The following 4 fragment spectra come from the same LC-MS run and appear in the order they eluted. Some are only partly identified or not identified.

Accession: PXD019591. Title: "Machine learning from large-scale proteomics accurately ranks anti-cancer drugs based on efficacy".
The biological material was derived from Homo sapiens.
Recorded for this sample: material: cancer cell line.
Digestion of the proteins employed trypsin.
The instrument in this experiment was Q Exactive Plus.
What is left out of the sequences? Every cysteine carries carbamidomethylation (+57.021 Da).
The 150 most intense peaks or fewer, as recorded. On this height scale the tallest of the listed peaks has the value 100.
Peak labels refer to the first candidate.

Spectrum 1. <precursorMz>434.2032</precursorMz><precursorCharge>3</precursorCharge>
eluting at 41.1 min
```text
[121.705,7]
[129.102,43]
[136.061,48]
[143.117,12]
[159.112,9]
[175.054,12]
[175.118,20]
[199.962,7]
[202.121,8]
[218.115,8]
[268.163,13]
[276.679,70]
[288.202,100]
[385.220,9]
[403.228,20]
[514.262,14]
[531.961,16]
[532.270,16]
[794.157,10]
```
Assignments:
175.12	y1 +R
288.20	y2 +L
403.23	y3 +D
532.27	y4 +E
385.22	y3-H2O
514.26	y4-H2O
Ranked matches:
1. KLSCS(+79.97)LEDLR (prob. 55%)
2. KLS(+79.97)CSLEDLR (prob. 30%)
The peaks do not settle the modification site.

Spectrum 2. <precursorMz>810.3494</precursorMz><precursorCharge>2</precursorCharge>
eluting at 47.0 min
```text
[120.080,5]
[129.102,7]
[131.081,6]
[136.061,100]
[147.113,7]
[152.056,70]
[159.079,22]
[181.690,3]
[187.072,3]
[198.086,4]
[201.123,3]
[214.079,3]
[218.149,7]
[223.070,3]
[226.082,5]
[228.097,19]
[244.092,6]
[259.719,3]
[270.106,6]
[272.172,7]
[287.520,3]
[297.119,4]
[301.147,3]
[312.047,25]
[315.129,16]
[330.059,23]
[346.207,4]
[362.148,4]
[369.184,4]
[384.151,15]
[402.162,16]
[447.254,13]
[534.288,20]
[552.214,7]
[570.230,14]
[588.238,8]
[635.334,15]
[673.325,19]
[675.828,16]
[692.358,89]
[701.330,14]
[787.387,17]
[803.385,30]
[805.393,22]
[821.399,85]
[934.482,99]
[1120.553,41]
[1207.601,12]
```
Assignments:
147.11	y1 +K
218.15	y2 +A
346.21	y3 +Q
447.25	y4 +T
534.29	y5 +S
635.33	y6 +T
692.36	y7 +G
821.40	y8 +E
934.48	y9 +L
1120.55	y10 +W
1207.60	y11 +S
159.08	b2 +SA
129.10	y1-H2O
201.12	y2-NH3
803.39	y8-H2O
228.10	b3-H3PO4
315.13	b4-H3PO4
402.16	b5-H3PO4
588.24	b6-H3PO4
701.33	b7-H3PO4
131.08	a2
187.07	internal-EG
301.15	internal-TQA
Ranked matches:
1. SAS(+79.97)SSWLEGTSTQAK (prob. 75%)
2. S(+79.97)ASSSWLEGTSTQAK (prob. 10%)
3. SASS(+79.97)SWLEGTSTQAK (prob. 10%)
The peaks do not settle the modification site.

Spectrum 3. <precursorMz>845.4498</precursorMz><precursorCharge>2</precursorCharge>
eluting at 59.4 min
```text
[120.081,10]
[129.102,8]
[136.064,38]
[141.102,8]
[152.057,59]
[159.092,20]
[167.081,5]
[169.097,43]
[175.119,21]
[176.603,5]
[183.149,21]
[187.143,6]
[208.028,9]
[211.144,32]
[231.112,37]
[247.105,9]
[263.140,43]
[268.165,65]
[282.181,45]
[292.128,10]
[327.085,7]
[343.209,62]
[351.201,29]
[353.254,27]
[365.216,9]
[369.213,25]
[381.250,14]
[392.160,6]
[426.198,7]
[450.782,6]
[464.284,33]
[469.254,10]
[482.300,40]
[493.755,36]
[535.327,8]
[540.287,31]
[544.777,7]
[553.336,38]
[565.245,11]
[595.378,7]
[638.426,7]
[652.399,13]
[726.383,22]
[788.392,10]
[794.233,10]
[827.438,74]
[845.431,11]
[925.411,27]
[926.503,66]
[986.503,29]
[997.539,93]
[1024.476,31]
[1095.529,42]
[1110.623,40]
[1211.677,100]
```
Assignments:
175.12	y1 +R
343.21	y3 +PA
925.41	y9
1024.48	y10 +V
1095.53	y11 +A
211.14	b2 +IP
282.18	b3 +A
381.25	b4 +V
482.30	b5 +T
595.38	b6 +L
469.25	y5-H3PO4
540.29	y6-H3PO4
726.38	y8-H3PO4
827.44	y9-H3PO4
926.50	y10-H3PO4
997.54	y11-H3PO4
1110.62	y12-H3PO4
1211.68	y13-H3PO4
464.28	b5-H2O
183.15	a2
353.25	a4
141.10	internal-PA-CO
169.10	internal-PA
268.17	internal-PAV
369.21	internal-PAVT
553.34	internal-PAVTLA
Ranked matches:
1. IPAVTLAVTSVAGS(+79.97)PAR (prob. 98%)

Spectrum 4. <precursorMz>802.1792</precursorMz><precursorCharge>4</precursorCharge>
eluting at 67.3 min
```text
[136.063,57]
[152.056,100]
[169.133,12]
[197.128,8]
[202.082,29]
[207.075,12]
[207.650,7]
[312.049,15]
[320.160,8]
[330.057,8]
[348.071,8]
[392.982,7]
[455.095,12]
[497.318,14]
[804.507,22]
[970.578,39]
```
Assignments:
497.32	y4
804.51	y7 +PPL
202.08	b2 +NS
970.58	y9-H3PO4
Ranked matches:
1. NSNPVIAELSQAINSGTLLSKPS(+79.97)PPLPPKR (prob. 60%)